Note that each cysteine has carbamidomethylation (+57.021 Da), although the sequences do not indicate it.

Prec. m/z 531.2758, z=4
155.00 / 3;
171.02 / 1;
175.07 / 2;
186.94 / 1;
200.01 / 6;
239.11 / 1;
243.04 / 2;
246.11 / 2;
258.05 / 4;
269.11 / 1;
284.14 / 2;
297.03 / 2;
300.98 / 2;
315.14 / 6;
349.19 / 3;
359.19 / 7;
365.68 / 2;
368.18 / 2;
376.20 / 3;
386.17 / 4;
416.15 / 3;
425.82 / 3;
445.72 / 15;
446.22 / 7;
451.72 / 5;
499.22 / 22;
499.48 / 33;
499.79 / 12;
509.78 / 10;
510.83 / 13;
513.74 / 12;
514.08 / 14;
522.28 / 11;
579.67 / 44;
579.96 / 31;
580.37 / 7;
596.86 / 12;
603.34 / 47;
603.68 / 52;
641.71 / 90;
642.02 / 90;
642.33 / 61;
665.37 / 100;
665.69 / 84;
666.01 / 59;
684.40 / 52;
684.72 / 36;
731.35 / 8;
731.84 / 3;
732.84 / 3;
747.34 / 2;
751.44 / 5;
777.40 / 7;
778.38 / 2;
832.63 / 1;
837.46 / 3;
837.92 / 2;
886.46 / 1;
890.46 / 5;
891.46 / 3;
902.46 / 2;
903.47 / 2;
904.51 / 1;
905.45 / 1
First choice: AGADACERVGDGLVAAHIIAR
Probability: 0.99
Explained intensity: 35%
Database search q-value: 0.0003
Residues whose order the peaks leave open: C6-R8, G10-D11, L13-V14, A15-I18, I19-A20
Labelled peaks: 175.07: y1+, 200.01: b3+, 315.14: b4+, 359.19: y3+, 376.20: y7++, 386.17: b5+, 416.15: b8++, 510.83: y10++, 580.37: b12++, 596.86: y12++, 603.68: y17+++, 642.02: y18+++, 665.37: y19+++, 684.40: y20+++, 751.44: y7+

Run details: Digestion protease: trypsin. Measurements were performed with LTQ Orbitrap Elite as the instrument. Fragment tolerance: 0.5 m/z.